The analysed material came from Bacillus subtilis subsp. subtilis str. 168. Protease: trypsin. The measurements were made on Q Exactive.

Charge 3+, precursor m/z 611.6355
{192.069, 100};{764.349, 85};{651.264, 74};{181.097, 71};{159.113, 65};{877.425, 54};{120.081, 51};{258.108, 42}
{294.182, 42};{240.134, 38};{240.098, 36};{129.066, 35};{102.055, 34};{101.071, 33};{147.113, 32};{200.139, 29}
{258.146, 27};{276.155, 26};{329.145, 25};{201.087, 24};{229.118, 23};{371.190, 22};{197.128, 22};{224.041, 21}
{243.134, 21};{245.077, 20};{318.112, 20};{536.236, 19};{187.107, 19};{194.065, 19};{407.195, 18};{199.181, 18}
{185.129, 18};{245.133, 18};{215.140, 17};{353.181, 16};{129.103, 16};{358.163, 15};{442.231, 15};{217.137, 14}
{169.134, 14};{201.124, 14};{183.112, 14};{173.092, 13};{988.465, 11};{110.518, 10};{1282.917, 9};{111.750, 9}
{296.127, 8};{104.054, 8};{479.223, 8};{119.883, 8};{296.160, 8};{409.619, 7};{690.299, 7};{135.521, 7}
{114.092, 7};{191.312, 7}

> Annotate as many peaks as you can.
y1 +K (147.113); y2 +E (276.155); y3 +M (407.195); y4 +E (536.236); y5 +D (651.264); y6 +L (764.349); y7 +L (877.425); b3 +GSI (258.146); y1-H2O (129.103); y8-NH3 (988.465); b3-H2O (240.134); int. AEQ (329.145); int. IEQ-H2O (353.181); int. LDE (358.163); int. IEQ (371.190); int. EQIA (442.231); Imm-Q (101.071); Imm-E (102.055); Imm-M (104.054)

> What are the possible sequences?
GSIEQIAEQLLDEMEK
Certainty: very high, 99%

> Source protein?
Polyketide biosynthesis cytochrome P450 PksS (pksS, O31785), residues 120 to 135.

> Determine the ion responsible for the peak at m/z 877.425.
The peak at m/z 877.425 is assigned to y7, which represents the last 7 residues (LLDEMEK), charge 1+.

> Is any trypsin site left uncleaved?
No.